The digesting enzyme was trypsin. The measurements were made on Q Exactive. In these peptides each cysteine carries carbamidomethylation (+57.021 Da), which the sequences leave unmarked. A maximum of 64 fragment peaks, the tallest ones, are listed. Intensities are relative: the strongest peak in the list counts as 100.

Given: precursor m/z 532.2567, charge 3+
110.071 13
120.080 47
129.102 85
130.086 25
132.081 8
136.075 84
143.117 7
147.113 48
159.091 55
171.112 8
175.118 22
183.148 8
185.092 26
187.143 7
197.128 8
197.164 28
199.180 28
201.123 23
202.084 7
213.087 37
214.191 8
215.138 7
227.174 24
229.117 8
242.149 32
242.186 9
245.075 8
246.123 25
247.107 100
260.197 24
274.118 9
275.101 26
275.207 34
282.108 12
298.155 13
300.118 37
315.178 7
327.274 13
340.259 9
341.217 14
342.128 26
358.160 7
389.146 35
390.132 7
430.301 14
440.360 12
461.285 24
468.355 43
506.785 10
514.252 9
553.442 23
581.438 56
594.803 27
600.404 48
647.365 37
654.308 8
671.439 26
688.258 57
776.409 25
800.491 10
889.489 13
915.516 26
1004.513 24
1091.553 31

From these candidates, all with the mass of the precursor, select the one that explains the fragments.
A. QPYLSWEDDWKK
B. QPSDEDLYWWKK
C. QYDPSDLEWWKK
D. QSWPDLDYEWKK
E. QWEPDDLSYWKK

C, QYDPSDLEWWKK.

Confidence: almost certain, 99%
Peak assignments:
| m/z | ion |
|---|---|
| 129.102 | y1-H2O |
| 130.086 | y1-NH3 |
| 136.075 | Imm-Y |
| 147.113 | y1 |
| 159.091 | Imm-W |
| 274.118 | b2-H2O |
| 275.101 | b2-NH3 |
| 275.207 | y2 |
| 282.108 | internal DPS-H2O |
| 300.118 | internal DPS |
| 358.160 | internal DLE |
| 389.146 | b3-H2O |
| 390.132 | b3-NH3 |
| 461.285 | y3 |
| 594.803 | y9++ |
| 647.365 | y4 |
| 688.258 | b6-H2O |
| 776.409 | y5 |
| 889.489 | y6 |
| 1004.513 | y7 |
| 1091.553 | y8 |